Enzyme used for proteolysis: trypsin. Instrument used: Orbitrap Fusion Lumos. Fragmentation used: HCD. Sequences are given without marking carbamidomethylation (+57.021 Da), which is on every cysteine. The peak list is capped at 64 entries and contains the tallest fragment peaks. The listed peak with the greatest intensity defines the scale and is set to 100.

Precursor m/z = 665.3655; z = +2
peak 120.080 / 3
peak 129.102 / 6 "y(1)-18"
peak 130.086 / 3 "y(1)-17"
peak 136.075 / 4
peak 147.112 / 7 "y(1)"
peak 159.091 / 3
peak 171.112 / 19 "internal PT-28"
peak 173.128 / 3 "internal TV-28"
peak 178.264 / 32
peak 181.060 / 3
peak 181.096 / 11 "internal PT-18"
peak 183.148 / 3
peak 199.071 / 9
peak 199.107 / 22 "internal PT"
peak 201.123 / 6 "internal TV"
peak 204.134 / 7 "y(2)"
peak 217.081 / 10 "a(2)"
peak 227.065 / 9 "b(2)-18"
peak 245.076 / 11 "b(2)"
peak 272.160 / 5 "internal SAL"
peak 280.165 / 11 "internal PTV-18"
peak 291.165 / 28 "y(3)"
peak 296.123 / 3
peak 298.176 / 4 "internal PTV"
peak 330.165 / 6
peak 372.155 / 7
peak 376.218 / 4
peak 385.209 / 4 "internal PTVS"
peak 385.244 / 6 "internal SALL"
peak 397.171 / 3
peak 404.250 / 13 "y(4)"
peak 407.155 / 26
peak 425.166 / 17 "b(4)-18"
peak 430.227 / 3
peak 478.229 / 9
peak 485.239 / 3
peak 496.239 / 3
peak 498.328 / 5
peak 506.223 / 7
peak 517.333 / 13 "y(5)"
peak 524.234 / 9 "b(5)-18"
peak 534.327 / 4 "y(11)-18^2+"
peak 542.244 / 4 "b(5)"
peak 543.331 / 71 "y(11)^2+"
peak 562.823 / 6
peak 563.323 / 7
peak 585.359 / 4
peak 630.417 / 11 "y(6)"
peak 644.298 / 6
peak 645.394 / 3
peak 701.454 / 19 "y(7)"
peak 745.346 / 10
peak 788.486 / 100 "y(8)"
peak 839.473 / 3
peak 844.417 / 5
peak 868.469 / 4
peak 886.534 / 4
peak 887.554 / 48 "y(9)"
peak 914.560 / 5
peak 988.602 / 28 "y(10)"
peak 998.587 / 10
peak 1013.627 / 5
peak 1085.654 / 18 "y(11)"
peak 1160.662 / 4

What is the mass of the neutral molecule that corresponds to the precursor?
The m/z less the proton mass (1.00728), all multiplied by 2, is 1328.716 Da.

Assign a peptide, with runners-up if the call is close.
EDPTVSALLISGK (prob. 99%)

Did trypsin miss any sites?
Missed cleavages: none.

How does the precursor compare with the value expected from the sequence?
Using the theoretical m/z of 665.3666, one obtains an error of -1.7 ppm.

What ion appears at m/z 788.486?
The peak at m/z 788.486 belongs to y(8), i.e. the last 8 residues (SALLISGK), charge 1+.